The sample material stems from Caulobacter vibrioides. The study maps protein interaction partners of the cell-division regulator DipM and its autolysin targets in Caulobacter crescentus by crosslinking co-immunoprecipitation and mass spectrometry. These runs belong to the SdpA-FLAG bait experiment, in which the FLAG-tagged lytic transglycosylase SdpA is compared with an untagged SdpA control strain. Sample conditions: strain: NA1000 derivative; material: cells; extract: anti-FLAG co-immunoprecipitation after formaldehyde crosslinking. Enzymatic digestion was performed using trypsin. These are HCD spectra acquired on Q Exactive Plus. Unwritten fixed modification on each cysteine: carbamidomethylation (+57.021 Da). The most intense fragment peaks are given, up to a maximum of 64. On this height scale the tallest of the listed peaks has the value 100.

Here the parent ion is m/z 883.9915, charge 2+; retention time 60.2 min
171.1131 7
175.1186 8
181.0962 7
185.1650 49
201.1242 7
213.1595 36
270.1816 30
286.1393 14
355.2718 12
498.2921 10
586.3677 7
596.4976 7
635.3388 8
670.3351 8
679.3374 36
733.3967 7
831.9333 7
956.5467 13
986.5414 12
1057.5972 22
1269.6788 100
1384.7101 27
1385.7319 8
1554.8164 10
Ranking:
#1 LVGLDPDTAGLEIINAR - good, 90%
Modified residues: none | Theoretical neutral mass: 1765.9574 Da | Precursor error: +6.2 ppm | Matched intensity: 75% | Bonds covered: 8 of 16 | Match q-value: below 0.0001 | From protein: NADP-dependent malic enzyme (CCNA_03663, A0A0H3CFK2) | Residues: 494-510 | Species: Caulobacter vibrioides | Neutral mass: 1765.968 Da
Peaks accounted for:
| m/z | ion |
|---|---|
| 1269.68 | y12 |
| 185.17 | a2 |
| 213.16 | b2 |
| 270.18 | b3 |
| 1384.71 | y13 |
| 1057.60 | y10 |
| 286.14 | internal-GLD |
| 956.55 | y9 |
| 498.29 | b5 |
| 1554.82 | y15 |
| 175.12 | y1 |
| 635.34 | y12^2 |
| 586.37 | y5 |
| 171.11 | internal-GL |